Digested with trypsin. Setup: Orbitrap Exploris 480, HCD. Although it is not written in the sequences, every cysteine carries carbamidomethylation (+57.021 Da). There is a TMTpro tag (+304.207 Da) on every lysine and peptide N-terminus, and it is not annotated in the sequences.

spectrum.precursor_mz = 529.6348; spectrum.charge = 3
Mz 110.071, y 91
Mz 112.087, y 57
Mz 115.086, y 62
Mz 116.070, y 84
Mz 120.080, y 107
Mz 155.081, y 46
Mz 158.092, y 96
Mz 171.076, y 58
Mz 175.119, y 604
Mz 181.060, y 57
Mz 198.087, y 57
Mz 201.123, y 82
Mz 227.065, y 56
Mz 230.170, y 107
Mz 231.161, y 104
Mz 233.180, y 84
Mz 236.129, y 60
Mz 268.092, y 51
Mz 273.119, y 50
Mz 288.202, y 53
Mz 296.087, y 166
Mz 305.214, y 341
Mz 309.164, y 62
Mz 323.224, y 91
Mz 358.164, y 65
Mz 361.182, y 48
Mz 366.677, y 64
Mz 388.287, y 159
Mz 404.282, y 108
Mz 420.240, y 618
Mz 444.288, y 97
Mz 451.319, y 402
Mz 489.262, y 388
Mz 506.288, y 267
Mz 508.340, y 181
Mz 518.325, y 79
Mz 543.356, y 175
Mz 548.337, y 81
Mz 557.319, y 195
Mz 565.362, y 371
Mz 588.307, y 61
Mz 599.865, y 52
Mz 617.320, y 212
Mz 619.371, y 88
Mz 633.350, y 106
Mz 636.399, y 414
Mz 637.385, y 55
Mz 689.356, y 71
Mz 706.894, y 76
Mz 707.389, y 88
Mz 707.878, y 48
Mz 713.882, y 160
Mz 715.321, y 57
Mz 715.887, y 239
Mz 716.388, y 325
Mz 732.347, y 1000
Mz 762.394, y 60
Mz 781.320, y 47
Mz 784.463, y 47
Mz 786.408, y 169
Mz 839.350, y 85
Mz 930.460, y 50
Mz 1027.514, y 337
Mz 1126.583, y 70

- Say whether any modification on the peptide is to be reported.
  Yes. Modification(s): deamidation on N11.

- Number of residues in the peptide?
  Residues: 12.

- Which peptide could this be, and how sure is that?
  RVPGSPTNLAN[Deamidated]R
Assignment confidence: 0.99

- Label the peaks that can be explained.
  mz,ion
175.119,y1
361.182,y3
588.307,y5
689.356,y6
786.408,y7
930.460,y9
1027.514,y10
1126.583,y11
231.161,b1++
557.319,b8++
706.894,b11++
158.092,y1-NH3
273.119,y2-NH3
543.356,b2-NH3
784.463,b5-NH3
112.087,imm. R-NH3
305.214,intact tag
707.389,b11++ M+1

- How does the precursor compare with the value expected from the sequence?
  A theoretical m/z of 529.6360 puts the error at -2.2 ppm.

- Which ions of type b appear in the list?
  b1, b8 and b11.